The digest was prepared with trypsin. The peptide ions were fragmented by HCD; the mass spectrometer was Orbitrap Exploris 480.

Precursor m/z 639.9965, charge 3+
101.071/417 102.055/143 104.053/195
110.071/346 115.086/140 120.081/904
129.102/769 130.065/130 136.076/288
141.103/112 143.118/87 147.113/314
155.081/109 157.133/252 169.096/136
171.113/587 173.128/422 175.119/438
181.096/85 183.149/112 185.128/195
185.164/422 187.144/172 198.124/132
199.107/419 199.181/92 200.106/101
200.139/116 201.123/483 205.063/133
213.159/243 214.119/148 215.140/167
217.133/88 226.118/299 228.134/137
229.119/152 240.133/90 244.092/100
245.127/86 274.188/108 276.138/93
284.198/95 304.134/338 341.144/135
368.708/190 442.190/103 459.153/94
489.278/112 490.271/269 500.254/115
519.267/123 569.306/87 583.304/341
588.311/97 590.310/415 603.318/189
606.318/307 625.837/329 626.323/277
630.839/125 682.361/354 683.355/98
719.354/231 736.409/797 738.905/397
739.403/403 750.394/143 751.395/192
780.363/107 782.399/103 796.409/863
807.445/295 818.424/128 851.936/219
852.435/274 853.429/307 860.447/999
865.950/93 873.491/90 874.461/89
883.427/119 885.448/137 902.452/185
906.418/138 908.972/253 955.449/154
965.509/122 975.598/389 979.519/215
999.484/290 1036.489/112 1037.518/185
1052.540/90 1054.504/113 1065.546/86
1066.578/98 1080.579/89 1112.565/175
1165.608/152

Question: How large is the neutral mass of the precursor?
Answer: 1916.968 Da = 3 × (m/z − 1.00728).

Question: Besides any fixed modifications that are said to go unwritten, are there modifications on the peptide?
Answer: Yes. Present: carbamidomethylation on C13.

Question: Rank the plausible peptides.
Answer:
#1 TPQDLIFRDELAC(+57.02)IAR (high, 98%)

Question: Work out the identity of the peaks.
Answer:
860.447	y14++
120.081	imm(F)
796.409	y13++
171.113	a2
175.119	y1
199.107	b2
101.071	imm(Q)
590.310	y5
739.403	y12++ isotope
738.905	y12++
682.361	y11++
606.318	y15+++
852.435	y14-NH3++ isotope
908.972	y15++
851.936	y14-NH3++
102.055	imm(E)
341.144	int. PQD
519.267	y4
442.190	b4
181.096	b2-H2O
Probable co-eluting peptide: AQNFAHLGDVLFNGSIGR/3 at m/z 639.34, with y5 489.278, y6 603.318, y7 750.394, b7 782.399